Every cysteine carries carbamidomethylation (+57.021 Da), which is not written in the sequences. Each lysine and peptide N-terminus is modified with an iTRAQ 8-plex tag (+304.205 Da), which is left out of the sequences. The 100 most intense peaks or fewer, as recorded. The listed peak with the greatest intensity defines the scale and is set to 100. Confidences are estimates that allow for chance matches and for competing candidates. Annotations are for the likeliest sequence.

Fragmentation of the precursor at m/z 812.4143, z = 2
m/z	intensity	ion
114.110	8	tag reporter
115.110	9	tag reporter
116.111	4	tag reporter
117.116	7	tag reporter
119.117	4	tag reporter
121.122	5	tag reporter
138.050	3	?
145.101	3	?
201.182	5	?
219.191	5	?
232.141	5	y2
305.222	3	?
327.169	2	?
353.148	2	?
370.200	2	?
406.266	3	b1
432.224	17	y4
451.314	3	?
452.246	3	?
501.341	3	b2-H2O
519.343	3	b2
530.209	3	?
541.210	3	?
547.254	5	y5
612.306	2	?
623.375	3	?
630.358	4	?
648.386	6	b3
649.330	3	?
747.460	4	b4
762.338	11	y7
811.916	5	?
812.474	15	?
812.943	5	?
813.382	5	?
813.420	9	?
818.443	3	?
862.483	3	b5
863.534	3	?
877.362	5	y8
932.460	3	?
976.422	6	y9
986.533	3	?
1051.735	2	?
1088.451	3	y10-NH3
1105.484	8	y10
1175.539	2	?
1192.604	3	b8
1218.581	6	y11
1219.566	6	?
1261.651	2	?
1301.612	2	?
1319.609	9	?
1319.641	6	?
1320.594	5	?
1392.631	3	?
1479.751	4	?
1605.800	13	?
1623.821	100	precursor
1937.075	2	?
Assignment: TIEVN[+0.9840]NTDAEGR
Probability: 99%
Precursor error: +5.3 ppm
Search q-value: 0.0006
Measured neutral mass: 1622.814 Da
Order not fixed by the main ion series: N6-T7, A9-E10, G11-R12

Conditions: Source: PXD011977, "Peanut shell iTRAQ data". Sample organism: Arachis hypogaea. Sample details: run type: fraction series; material: shell; extract: high-pH reversed-phase peptide fraction; itraq channels: mixed treatment conditions. Proteolysis was carried out with trypsin. The mass spectrometer used for acquisition was TripleTOF 5600.